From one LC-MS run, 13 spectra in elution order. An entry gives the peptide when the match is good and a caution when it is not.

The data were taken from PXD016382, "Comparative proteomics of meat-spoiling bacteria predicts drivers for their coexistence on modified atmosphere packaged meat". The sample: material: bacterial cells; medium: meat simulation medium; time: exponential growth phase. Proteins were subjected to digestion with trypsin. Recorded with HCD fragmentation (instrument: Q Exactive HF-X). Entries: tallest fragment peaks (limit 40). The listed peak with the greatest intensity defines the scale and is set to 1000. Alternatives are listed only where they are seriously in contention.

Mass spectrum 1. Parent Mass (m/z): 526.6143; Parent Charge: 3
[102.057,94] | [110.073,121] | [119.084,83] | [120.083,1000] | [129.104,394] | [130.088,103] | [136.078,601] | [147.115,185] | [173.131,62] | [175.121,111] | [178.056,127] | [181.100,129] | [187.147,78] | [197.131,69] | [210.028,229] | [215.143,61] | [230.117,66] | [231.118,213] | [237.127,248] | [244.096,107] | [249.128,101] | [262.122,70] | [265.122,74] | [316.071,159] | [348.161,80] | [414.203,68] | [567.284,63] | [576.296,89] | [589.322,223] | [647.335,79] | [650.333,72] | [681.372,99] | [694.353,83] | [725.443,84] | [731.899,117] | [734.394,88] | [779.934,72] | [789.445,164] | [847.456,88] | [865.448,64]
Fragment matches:
y1-NH3: 130.09
y1: 147.12
b2: 230.12
y5: 647.34
y7: 847.46
Rank 1: TQSDKAVSIEEIEK as its M+1 isotope
Conf.: low, 45%
Next best: something else - low, 55%

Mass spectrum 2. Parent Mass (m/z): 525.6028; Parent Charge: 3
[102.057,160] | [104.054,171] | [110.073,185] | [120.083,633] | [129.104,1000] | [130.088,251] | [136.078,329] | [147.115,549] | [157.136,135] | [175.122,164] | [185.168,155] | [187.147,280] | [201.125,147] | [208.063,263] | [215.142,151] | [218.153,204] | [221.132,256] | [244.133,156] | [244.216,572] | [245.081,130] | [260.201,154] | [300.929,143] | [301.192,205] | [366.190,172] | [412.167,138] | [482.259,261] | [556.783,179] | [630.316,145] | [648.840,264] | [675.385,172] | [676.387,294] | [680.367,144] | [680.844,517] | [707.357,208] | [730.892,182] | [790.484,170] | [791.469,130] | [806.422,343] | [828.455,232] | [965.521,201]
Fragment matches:
immonium E: 102.06
immonium M: 104.05
immonium H: 110.07
immonium F: 120.08
y1-H2O: 129.10
y1-NH3: 130.09
y1: 147.12
y3: 301.19
y10²⁺: 556.78
y11²⁺: 630.32
y12-CH4SO²⁺: 648.84
y12²⁺: 680.84
y8: 828.46
y9: 965.52
Rank 1: GGVTFM[+15.9949]HGLEVEGPK as its M+1 isotope
Conf.: high, 99%
Next best: n/a
Theoretical neutral mass: 1572.7606 Da

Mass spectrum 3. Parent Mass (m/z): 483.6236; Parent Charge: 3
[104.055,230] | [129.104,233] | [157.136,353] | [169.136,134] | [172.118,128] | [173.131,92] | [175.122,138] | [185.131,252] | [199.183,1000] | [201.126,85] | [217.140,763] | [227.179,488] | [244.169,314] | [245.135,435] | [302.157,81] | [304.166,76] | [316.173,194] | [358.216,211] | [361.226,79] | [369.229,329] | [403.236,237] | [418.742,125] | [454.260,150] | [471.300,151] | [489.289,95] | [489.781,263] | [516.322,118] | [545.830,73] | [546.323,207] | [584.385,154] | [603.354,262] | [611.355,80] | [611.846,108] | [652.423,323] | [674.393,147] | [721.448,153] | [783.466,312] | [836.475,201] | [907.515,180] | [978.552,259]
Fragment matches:
immonium M: 104.06
y1-H2O: 129.10
internal LA-CO: 157.14
internal LA: 185.13
a2: 199.18
internal LM-CO: 217.14
b2: 227.18
y2: 244.17
internal LM: 245.14
internal MLA: 316.17
b3: 358.22
y6²⁺: 361.23
y7²⁺: 418.74
y8²⁺: 454.26
b4: 471.30
b9²⁺: 489.78
b10²⁺: 546.32
y5: 584.39
b11²⁺: 603.35
y11²⁺: 611.85
y6: 721.45
y7: 836.48
y8: 907.52
b9: 978.55
Rank 1: ILMLAAN[+0.9840]HILNPK
Conf.: high, 99%
Next best: n/a
Theoretical neutral mass: 1447.8221 Da
From protein: DNA-directed RNA polymerase subunit beta' (rpoC, P77839)
Taxon: Brochothrix thermosphacta

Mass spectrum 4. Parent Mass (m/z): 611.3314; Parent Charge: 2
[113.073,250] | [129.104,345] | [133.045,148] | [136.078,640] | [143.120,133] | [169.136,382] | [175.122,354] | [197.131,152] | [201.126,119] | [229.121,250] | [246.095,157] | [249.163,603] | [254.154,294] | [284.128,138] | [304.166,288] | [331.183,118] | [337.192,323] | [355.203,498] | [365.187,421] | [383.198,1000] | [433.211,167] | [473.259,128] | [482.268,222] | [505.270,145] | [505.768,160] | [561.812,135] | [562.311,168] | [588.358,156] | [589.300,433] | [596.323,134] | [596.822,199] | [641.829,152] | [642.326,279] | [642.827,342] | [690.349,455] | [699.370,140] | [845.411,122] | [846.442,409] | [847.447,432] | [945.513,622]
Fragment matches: none made
Rank 1: not identified

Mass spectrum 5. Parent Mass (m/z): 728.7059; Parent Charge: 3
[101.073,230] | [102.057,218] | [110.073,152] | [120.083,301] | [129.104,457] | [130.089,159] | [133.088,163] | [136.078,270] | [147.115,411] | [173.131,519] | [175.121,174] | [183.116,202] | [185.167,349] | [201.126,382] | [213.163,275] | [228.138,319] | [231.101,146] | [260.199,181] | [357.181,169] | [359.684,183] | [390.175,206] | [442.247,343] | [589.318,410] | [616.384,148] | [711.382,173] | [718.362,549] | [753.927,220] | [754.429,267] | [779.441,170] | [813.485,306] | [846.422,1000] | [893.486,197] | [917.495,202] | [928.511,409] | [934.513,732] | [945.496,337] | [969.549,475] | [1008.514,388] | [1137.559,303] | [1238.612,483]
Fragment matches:
immonium Q: 101.07
immonium E: 102.06
immonium F: 120.08
y1-H2O: 129.10
y1-NH3: 130.09
immonium Y: 136.08
y1: 147.12
internal VT-CO: 173.13
internal VT-H2O: 183.12
internal VT: 201.13
internal QV: 228.14
internal TE: 231.10
y2: 260.20
internal EQV: 357.18
b6²⁺: 359.68
b4: 442.25
b5: 589.32
b6: 718.36
y6: 779.44
b7: 846.42
y7: 893.49
a8: 917.50
b8: 945.50
y8: 1008.51
y9: 1137.56
y10: 1238.61
Rank 1: DRAVFEQVTEDNYNELLK as its M+1 isotope
Conf.: high, 99%
Next best: n/a
Theoretical neutral mass: 2182.0542 Da

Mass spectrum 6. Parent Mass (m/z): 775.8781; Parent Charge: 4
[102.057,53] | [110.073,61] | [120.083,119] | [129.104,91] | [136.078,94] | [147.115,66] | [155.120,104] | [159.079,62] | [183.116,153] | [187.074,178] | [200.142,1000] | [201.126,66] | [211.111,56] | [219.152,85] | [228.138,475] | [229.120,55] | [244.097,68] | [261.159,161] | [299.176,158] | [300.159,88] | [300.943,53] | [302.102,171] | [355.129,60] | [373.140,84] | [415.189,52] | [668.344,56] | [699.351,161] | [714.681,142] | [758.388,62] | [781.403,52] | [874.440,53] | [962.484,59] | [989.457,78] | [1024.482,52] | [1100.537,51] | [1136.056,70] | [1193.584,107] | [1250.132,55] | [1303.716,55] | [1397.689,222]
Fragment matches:
immonium E: 102.06
immonium H: 110.07
immonium F: 120.08
y1-H2O: 129.10
immonium Y: 136.08
y1: 147.12
internal AD-CO: 159.08
internal AD: 187.07
a2: 200.14
internal LD-CO: 201.13
b2-NH3: 211.11
b2: 228.14
internal LD: 229.12
internal DQ: 244.10
y2: 261.16
b3: 299.18
internal LAD: 300.16
internal DGE: 302.10
internal ADGE: 373.14
internal DGEL: 415.19
y11²⁺: 699.35
y8: 1024.48
y17²⁺: 1100.54
y18²⁺: 1136.06
y19²⁺: 1193.58
y11: 1397.69
Rank 1: NLADGELDANYFQHIPYLDQYNKDNK as its M+2 isotope
Conf.: fairly high, 85%
Next best: something else - very low, 15%
Theoretical neutral mass: 3097.4417 Da
From protein: Lipoprotein (metQ, A0A1D2LEG8)
Taxon: Brochothrix thermosphacta

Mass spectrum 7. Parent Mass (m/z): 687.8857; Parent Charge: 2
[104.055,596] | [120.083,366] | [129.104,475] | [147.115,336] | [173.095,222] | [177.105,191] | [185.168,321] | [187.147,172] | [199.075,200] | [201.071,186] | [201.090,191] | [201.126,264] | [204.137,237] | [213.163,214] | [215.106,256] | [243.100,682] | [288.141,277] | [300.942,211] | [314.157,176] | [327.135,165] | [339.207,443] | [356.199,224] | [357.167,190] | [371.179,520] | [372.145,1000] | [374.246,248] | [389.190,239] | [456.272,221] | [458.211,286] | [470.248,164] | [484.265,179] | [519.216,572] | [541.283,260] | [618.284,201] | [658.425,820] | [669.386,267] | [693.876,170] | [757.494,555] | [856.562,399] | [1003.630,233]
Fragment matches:
immonium F: 120.08
y1-H2O: 129.10
y1: 147.12
internal VI-CO: 185.17
internal TV: 201.13
internal VI: 213.16
a2: 215.11
b2: 243.10
b3: 372.15
b4: 519.22
b5: 618.28
y6: 658.43
y7: 757.49
y8: 856.56
y9: 1003.63
Rank 1: [+26.0157]-TDEFVVPTVITK
Conf.: fairly high, 90%
Next best: n/a
Theoretical neutral mass: 1373.7442 Da

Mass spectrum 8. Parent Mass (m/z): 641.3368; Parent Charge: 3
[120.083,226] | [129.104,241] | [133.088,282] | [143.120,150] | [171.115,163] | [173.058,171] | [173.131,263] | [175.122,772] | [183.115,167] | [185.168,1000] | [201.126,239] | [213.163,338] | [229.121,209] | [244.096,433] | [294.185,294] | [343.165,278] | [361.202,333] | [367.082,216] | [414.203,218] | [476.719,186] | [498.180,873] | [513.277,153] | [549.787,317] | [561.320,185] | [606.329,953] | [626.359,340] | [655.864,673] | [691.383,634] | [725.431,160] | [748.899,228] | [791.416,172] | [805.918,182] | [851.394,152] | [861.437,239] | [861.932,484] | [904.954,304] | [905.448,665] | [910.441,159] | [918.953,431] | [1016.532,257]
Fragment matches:
immonium F: 120.08
a2: 173.13
y1: 175.12
b2-H2O: 183.12
b2: 201.13
y8²⁺: 549.79
y9²⁺: 606.33
y10²⁺: 655.86
y11²⁺: 691.38
y12²⁺: 748.90
y13²⁺: 805.92
y14²⁺: 861.44
y14²⁺ iso1: 861.93
y15²⁺: 904.95
Rank 1: LSE[-18.0106]NDAVIFFNFRPDR
Conf.: fairly high, 90%
Next best: n/a
Theoretical neutral mass: 1920.9482 Da

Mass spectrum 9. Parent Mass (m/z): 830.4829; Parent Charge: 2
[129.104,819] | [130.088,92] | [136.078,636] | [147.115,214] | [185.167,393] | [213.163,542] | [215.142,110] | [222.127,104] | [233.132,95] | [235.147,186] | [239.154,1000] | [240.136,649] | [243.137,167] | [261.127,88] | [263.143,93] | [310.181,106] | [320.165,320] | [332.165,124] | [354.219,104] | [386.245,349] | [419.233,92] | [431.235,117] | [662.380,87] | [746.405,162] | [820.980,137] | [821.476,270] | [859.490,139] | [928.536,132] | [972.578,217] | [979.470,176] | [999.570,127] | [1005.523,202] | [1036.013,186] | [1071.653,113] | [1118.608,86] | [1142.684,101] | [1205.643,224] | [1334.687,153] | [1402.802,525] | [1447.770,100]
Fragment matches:
y1-H2O: 129.10
y1-NH3: 130.09
immonium Y: 136.08
y1: 147.12
internal VL-CO: 185.17
internal VL: 213.16
internal EI-CO: 215.14
internal PY-CO: 233.13
b2-H2O: 239.15
b2-NH3: 240.14
internal EI: 243.14
internal PY: 261.13
internal PYA: 332.17
b3: 354.22
internal PYAV: 431.24
y6: 746.41
prec-H2O²⁺: 820.98
prec-NH3²⁺: 821.48
y7: 859.49
y8: 972.58
y9: 1071.65
y10: 1142.68
y12: 1402.80
Rank 1: QKPYAVLLLDEIEK as its M+1 isotope
Conf.: high, 99%
Next best: n/a
Theoretical neutral mass: 1657.9291 Da

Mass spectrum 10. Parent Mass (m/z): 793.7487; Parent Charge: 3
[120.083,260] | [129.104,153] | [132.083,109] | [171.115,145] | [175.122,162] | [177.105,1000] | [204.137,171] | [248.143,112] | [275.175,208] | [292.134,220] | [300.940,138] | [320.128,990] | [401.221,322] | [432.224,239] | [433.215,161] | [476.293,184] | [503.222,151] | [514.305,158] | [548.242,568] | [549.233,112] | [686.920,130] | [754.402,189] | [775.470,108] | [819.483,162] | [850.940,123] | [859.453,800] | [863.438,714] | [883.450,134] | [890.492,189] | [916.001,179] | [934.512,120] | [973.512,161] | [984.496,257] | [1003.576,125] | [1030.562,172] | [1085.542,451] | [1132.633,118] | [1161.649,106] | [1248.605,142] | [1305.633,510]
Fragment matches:
immonium F: 120.08
y1: 175.12
y3: 401.22
y4: 514.31
Rank 1: TALGNEETMSTIQLDFLLPER as its M+1 isotope
Conf.: very low, 25%
Next best: QHQLNHSKEYYLHLRAADR - very low, 20%; something else - low, 55%

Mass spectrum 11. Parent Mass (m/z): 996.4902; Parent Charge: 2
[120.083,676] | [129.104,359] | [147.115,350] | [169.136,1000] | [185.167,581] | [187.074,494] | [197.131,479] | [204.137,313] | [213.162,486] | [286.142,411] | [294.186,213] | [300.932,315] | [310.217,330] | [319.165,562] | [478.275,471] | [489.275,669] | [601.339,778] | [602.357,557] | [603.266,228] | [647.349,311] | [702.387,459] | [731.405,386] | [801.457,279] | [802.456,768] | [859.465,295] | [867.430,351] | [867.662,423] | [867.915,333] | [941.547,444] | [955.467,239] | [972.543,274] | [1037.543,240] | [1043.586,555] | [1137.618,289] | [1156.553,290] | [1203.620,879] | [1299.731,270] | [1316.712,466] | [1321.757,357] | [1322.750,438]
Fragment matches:
y1-H2O: 129.10
y1: 147.12
b2: 187.07
y2: 204.14
b3: 286.14
y3: 319.17
y5: 489.28
y6: 602.36
y7: 731.41
y8: 859.47
y9: 972.54
y10: 1043.59
y11: 1203.62
y12: 1316.71
Rank 1: GEVSN[+0.9840]GMIC[+57.0215]ALQELGIDGK
Conf.: fairly high, 95%
Next best: n/a
Theoretical neutral mass: 1990.9340 Da
From protein: Phenylalanine--tRNA ligase beta subunit (pheT, A0A1D2L887)
Taxon: Brochothrix thermosphacta

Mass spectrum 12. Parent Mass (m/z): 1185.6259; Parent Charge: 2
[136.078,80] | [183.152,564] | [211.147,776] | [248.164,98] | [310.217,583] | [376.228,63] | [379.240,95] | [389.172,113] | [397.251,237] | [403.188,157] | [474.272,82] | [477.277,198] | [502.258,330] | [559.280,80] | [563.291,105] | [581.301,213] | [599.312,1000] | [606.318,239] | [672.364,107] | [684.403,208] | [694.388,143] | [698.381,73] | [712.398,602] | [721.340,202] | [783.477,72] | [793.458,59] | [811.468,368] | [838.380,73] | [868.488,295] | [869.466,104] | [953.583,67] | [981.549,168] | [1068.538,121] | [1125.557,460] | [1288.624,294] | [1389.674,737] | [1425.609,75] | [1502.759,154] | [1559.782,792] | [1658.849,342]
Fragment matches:
immonium Y: 136.08
a2: 183.15
b2: 211.15
y2: 248.16
b3: 310.22
y3: 376.23
b4-H2O: 379.24
internal VSSD: 389.17
b4: 397.25
internal SSDI: 403.19
y4: 477.28
b6-H2O: 581.30
b6: 599.31
y5: 606.32
a7: 684.40
b7-H2O: 694.39
b7: 712.40
y6: 721.34
a8: 783.48
b8-H2O: 793.46
b8: 811.47
b9: 868.49
y9: 1068.54
y10: 1125.56
y11: 1288.62
y12: 1389.67
y13: 1502.76
y14: 1559.78
y15: 1658.85
Rank 1: PIVSSDIVGITYGSLFDETQTK
Conf.: high, 99%
Next best: n/a
Theoretical neutral mass: 2369.2002 Da

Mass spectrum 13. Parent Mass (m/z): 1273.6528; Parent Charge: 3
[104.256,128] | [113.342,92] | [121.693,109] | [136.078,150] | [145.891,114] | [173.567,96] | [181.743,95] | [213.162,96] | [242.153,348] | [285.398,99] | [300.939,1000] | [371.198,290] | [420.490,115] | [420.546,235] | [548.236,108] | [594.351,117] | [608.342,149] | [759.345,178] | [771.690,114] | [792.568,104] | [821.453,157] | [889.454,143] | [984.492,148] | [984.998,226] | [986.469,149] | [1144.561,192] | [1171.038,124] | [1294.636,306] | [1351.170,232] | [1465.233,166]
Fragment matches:
immonium Y: 136.08
b2: 242.15
b3: 371.20
y5: 608.34
b6-NH3: 759.35
y7: 821.45
b7: 889.45
y17²⁺: 984.49
y17²⁺ iso1: 985.00
b8-NH3: 986.47
y23²⁺: 1294.64
y24²⁺: 1351.17
Rank 1: LQEYQNINIIGLM[+15.9949]TMAPFTSNDDELKNVFSNLK as its M+2 isotope
Conf.: low, 40%
Next best: LQEYQNINIIGLMTM[+15.9949]APFTSNDDELKNVFSNLK as its M+2 isotope - low, 40%; LQEYQNIN[+0.9840]IIGLM[+15.9949]TMAPFTSNDDELKNVFSNLK as its M+1 isotope - very low, 10%
From protein: Pyridoxal phosphate homeostasis protein (BTBSAS_30107, A0A1D2LWJ8)
Taxon: Brochothrix thermosphacta